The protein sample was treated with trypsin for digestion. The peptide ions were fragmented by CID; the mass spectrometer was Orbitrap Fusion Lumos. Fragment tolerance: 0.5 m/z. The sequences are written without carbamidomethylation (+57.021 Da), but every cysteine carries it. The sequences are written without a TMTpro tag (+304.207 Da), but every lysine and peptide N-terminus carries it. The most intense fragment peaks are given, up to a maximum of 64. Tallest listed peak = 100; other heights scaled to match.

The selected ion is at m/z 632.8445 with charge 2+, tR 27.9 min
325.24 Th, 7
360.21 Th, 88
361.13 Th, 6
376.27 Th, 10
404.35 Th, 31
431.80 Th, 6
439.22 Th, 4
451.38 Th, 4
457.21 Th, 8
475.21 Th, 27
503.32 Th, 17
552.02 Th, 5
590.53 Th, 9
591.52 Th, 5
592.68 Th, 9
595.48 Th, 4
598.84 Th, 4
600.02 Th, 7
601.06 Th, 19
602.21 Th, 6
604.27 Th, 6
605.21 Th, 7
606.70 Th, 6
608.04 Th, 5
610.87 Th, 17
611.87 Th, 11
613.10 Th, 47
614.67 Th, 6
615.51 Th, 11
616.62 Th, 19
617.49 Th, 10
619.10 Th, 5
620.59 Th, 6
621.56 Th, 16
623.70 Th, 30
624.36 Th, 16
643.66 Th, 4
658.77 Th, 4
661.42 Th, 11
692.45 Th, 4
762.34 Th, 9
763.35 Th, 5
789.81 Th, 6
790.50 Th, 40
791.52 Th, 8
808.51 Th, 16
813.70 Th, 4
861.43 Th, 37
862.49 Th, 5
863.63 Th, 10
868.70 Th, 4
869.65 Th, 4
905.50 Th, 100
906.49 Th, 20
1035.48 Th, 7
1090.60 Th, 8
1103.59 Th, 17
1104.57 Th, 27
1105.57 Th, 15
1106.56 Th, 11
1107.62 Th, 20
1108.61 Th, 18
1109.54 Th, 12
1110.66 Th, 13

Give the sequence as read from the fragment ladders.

Precursor: m/z 632.8445; charge: 2+; neutral mass: 1263.674 Da.

Beginning at water plus a proton (19.018), read the y ions from the C-terminus:
y(n) 360.21: +341.19 = a gap that this step does not resolve
y(n) 475.21: +115.00 = D
y(n) 604.27: +129.06 = E
y(n) 762.34: +158.07 = tentatively A + S, or G + T, order unknown
y(n) 861.43: +99.09 = V
Last y ion to whole peptide (MH+): 403.25 = V with the terminal +304.21

Stepping through the b ions from the N-terminus, beginning from a proton (1.007):
b1 404.35: +403.34 = V with the terminal +304.21
b2 503.32: +98.97 = V
b3 590.53: +87.21 = S
b4 661.42: +70.89 = A
b5 790.50: +129.08 = E
b6 905.50: +115.00 = D
b8 1090.60: +185.10 = tentatively A + N, or G + Q, order unknown
From the final b ion to the full peptide (MH+, water subtracted): 156.07 = R

So far the sequence reads VVSAED<185.10>R, with masses in place of the unread parts.

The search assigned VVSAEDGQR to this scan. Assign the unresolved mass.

Gap 185.10 -> GQ (185.080)
The peptide's calculated mass is 1263.674 Da.

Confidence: 99%
Annotated peaks: 360.21 (y3), 361.13 (y3+i), 376.27 (a1), 404.35 (b1), 457.21 (y4-H2O), 475.21 (y4), 503.32 (b2), 590.53 (b3), 604.27 (y5), 623.70 (parent-H2O²⁺), 661.42 (b4), 762.34 (y7), 763.35 (y7+i), 790.50 (b5), 791.52 (b5+i), 861.43 (y8), 862.49 (y8+i), 905.50 (b6), 906.49 (b6+i), 1090.60 (b8)